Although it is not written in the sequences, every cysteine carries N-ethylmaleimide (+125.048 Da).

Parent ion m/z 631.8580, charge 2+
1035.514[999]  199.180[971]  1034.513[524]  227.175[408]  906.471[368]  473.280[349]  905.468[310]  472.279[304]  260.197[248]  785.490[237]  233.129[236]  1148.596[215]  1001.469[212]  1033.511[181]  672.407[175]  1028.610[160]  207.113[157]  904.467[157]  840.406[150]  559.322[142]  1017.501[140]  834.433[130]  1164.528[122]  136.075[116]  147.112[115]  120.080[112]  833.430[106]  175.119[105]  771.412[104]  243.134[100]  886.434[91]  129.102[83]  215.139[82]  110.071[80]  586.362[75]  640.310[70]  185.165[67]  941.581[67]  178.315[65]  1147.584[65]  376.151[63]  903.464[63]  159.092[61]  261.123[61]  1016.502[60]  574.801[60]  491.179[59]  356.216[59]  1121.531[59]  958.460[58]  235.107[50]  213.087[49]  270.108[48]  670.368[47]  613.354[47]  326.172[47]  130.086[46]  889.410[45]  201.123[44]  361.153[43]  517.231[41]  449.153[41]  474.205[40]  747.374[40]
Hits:
#1 SFSGVLLSSPIR 95%
Modified residues: none | Elemental formula: C57H95N15O17 | Mass error: -1.3 ppm | Matched intensity: 13% | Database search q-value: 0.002 | Measured neutral mass: 1261.701 Da | Cleavage: one end was not made by the enzyme
Annotated peaks: 120.080 imm F, 175.119 y1, 207.113 a2, 235.107 b2, 361.153 b4-H2O, 559.322 y5, 672.407 y6, 785.490 y7, 941.581 y9, 1028.610 y10

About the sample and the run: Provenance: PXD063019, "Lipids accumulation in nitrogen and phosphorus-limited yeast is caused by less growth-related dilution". The study's record names Yarrowia lipolytica and Rhodotorula toruloides. Sample details: strain: IFO0880; material: cells; method: label-free data-dependent acquisition, Orbitrap Fusion Lumos. Digestion protease: trypsin. Fragmentation used: HCD.